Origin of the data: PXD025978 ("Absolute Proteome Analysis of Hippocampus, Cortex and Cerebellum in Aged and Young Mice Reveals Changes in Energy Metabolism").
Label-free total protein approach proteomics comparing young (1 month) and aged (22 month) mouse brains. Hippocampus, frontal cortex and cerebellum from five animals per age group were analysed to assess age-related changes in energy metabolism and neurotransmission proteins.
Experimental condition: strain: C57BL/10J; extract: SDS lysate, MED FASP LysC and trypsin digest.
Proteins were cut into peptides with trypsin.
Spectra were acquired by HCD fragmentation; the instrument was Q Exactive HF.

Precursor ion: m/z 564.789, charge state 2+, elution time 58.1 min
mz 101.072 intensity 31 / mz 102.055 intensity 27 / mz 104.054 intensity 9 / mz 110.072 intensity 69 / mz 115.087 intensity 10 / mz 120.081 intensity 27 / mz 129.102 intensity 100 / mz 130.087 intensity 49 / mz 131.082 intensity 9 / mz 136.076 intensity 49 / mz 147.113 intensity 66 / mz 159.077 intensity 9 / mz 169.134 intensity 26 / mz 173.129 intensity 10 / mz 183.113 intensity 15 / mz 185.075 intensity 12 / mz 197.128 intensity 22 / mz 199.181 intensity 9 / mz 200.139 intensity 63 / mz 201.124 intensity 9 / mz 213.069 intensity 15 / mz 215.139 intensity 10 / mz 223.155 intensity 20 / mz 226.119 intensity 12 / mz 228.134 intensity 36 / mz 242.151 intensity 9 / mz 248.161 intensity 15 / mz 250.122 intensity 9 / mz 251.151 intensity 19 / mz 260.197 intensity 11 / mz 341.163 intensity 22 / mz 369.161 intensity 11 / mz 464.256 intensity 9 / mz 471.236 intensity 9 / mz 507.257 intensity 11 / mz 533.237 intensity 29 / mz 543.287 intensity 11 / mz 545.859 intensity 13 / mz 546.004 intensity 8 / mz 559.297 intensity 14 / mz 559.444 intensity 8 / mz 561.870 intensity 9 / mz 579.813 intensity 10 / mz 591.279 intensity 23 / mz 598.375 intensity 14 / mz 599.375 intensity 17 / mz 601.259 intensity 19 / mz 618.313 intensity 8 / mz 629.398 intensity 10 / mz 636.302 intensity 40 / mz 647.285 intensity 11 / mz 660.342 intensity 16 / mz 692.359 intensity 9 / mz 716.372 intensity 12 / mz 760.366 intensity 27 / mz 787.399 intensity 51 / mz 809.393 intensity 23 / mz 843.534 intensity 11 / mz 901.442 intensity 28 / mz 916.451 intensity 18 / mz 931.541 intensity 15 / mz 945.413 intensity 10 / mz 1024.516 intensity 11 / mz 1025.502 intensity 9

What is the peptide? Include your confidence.
1) NLNPVWEEK: secure, 98%

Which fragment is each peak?
  147.113 y1
  591.279 y4
  787.399 y6
  901.442 y7
  228.134 b2
  129.102 y1-H2O
  130.087 y1-NH3
  200.139 a2
  102.055 E immonium